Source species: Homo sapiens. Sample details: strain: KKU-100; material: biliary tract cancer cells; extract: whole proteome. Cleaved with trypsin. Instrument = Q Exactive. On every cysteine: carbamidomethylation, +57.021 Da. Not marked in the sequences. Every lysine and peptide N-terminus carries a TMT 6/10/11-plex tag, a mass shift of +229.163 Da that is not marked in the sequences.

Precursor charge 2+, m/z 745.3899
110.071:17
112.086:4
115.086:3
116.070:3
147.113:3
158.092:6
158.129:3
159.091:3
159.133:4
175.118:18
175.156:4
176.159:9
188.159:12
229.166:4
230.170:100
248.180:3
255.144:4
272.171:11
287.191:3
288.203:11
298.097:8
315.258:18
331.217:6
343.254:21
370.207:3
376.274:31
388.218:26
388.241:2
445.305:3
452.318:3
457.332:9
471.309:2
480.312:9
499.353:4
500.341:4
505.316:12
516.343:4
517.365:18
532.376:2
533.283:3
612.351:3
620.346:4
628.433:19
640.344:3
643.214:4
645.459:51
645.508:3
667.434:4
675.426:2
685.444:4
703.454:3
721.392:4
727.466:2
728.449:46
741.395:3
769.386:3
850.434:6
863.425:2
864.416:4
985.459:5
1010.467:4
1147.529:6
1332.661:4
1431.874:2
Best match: IHCETDEK (99%)
Modifications: only the fixed ones | Formula: C57[13C]8H106N14[15N]2O21S | Error: +0.3 ppm | Bonds covered: 7 of 7 | Protein match: ATP-dependent RNA helicase DDX24 (DDX24, Q9GZR7) | Residues: 568-575 | Protein's organism: Homo sapiens | Neutral mass: 1488.765 Da | Order not fixed by the main ion series: none
Fragment annotation: 110.071 = immonium H, 230.170 = whole tag, 315.258 = a1, 343.254 = b1, 376.274 = y1, 452.318 = a2, 480.312 = b2, 505.316 = y2, 612.351 = a3, 620.346 = y3, 640.344 = b3, 721.392 = y4, 741.395 = a4, 769.386 = b4, 850.434 = y5, 985.459 = b6, 1010.467 = y6, 1147.529 = y7